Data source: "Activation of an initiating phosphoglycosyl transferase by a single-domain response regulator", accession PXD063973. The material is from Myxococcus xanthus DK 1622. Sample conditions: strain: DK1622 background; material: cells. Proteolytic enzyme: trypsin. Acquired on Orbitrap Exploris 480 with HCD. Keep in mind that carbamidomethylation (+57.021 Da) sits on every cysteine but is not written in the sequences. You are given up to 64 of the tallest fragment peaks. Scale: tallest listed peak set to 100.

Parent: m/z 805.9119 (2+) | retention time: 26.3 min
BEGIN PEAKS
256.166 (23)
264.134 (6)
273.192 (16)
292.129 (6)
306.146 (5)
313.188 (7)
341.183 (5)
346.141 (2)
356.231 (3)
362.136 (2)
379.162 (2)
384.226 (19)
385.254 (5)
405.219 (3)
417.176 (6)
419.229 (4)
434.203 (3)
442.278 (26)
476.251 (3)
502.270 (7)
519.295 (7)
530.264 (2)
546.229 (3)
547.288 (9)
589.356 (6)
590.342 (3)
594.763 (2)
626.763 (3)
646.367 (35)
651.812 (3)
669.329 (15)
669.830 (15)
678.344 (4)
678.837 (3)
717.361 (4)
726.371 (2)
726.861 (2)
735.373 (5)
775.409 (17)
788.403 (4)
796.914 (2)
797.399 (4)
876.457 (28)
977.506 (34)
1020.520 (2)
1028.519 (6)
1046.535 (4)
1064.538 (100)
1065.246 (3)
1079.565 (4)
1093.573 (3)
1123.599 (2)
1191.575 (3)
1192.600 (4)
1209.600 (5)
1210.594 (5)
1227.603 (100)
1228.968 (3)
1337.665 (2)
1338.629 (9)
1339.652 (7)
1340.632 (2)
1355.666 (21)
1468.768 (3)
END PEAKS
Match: AALQYSTTEGFGPLR
Assignment confidence: very strong, 99%
PTMs: none
Formula: C72H111N19O23
Precursor error: -0.5 ppm
Share of listed intensity explained: 80%
Bond coverage: 9 of 14
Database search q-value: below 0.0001
Organism: Myxococcus xanthus
Assigned peaks:
256.166	b3
264.134	int QY-CO
292.129	int QY
313.188	int ALQ
356.231	a4
379.162	int QYS
384.226	b4
385.254	y3
442.278	y4
476.251	int ALQY
519.295	a5
530.264	b5-NH3
547.288	b5
646.367	y6
669.329	y12-H2O++
669.830	y12-NH3++
717.361	b7-H2O
726.371	y13-NH3++
735.373	b7
775.409	y7
796.914	precursor-H2O++
797.399	precursor-NH3++
876.457	y8
977.506	y9
1046.535	y10-H2O
1064.538	y10
1209.600	y11-H2O
1210.594	y11-H2O M+1
1227.603	y11
1337.665	y12-H2O
1338.629	y12-NH3
1355.666	y12